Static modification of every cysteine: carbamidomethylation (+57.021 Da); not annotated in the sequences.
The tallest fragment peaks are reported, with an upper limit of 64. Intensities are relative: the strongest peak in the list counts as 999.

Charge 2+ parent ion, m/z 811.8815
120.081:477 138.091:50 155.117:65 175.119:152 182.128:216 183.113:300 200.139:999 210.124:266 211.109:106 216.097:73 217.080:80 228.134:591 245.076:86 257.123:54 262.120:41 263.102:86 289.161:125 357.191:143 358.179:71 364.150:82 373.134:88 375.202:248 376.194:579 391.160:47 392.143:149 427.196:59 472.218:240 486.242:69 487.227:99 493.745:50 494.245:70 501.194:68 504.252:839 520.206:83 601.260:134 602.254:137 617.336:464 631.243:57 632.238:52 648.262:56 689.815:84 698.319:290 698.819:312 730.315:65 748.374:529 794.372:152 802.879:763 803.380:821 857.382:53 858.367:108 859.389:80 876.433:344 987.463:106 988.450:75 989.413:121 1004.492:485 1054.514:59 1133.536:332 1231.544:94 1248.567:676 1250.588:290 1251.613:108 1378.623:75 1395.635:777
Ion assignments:
120.08: imm. F
175.12: y1
200.14: a2
210.12: b2-H2O
211.11: b2-NH3
216.10: QS internal
217.08: N(deam)E-CO internal
228.13: b2
245.08: N(deam)E internal
257.12: QQ internal
263.10: FN(deam) internal
289.16: y2
357.19: b3-H2O
358.18: b3-NH3
373.13: N(deam)EQ internal
375.20: b3
376.19: y3
392.14: FN(deam)E internal
472.22: b4-H2O
486.24: y4-H2O
487.23: y4-NH3
493.75: y8-H2O++
501.19: N(deam)EQQ internal
504.25: y4
520.21: FN(deam)EQ internal
601.26: b5-H2O
617.34: y5
698.32: y11++
698.82: y11++ isotope
748.37: y6
802.88: precursor-H2O++
803.38: precursor-H2O++ isotope
857.38: b7-H2O
858.37: b7-NH3
876.43: y7
987.46: y8-NH3
1004.49: y8
1133.54: y9
1231.54: y10-NH3
1248.57: y10
1395.64: y11
ID: QVFN(deam)EQQMIQSNR (prob. 99%)
Explained intensity: 84%
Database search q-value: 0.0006
Taxon: Synechocystis sp.
Precursor neutral mass: 1621.748 Da
Order not shown by the fragments: Q1-V2

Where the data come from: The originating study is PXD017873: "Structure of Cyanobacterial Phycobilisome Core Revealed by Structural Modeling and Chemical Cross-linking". Material from Synechocystis sp. PCC 6803 substr. GT-S was analysed. Sample conditions: treatment: BS3 chemical cross-linking. Proteolytic enzyme: trypsin. Instrument | Q Exactive HF.